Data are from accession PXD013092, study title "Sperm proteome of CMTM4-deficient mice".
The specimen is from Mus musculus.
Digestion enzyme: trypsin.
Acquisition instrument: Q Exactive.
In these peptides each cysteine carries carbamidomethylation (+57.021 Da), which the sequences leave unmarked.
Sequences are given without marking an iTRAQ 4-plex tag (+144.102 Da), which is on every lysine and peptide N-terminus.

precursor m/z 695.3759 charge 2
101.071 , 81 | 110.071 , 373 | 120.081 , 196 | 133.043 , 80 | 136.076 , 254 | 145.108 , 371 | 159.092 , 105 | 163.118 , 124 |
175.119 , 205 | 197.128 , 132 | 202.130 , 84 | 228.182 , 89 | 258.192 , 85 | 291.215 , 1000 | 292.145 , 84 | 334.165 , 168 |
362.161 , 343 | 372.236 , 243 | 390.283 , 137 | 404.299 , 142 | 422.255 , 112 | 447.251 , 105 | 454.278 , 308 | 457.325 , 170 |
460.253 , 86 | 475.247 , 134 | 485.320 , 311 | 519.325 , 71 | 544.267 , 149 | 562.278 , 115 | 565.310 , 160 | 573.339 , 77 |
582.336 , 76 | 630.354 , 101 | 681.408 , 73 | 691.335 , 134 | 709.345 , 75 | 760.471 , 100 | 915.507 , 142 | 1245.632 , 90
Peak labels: 291.215 -> y1, 145.108 -> whole tag, 362.161 -> b2, 454.278 -> y2, 136.076 -> Y immonium, 120.081 -> F immonium, 334.165 -> a2, 565.310 -> y3-NH3, 544.267 -> b4-H2O, 915.507 -> y6, 691.335 -> b5-H2O, 475.247 -> b3, 562.278 -> b4, 447.251 -> a3, 202.130 -> b1, 101.071 -> Q immonium, 133.043 -> C(cam) immonium, 582.336 -> y3, 709.345 -> b5, 681.408 -> y4
Candidate peptides:
1. GCISFVQYK | 99%
PTMs: only the fixed ones | Calculated monoisotopic mass: 1388.7366 Da | Cleavages seen: 8 of 8 | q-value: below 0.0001 | Taxon: Mus musculus | Precursor neutral mass: 1388.737 Da | Residues the ladder does not order: none